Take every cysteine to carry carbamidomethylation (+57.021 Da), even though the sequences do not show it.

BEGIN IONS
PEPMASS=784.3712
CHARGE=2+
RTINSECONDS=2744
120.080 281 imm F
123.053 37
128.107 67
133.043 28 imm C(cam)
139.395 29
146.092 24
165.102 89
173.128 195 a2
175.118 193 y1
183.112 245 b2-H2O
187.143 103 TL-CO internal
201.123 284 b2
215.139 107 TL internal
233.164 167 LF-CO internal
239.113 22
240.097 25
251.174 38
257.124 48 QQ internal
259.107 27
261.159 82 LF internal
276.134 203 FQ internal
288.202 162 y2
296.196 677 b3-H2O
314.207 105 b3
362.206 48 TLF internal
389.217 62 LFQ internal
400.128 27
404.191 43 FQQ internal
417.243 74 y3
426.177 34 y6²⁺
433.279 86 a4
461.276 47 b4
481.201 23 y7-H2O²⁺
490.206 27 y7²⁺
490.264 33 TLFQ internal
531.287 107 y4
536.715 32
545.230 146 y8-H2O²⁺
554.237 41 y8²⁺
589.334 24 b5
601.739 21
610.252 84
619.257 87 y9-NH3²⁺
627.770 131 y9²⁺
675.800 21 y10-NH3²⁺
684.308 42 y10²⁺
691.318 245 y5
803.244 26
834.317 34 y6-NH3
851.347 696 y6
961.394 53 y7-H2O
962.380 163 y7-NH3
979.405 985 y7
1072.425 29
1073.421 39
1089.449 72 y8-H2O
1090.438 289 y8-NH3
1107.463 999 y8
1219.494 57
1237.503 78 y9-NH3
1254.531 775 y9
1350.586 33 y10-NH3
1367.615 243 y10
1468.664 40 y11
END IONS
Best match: VTLFQQCCNELR (prob. 0.99)
Modifications: only the fixed ones
Elemental formula: C65H106N20O21S2
Monoisotopic mass: 1566.7283 Da
Mass error: -0.3 ppm
Matched intensity: 93%
Bond coverage: 11 of 11
Stretches of unproven order: none

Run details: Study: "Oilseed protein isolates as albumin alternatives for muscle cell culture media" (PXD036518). Experimental condition: organism: Brassica napus; material: rapeseed protein isolate; extract: alkaline extraction, acid precipitation, soluble at pH 7.2, ultrafiltration 3 kDa. Peptides were produced with trypsin as the protease. Which instrument and fragmentation? Orbitrap Exploris 480 and HCD.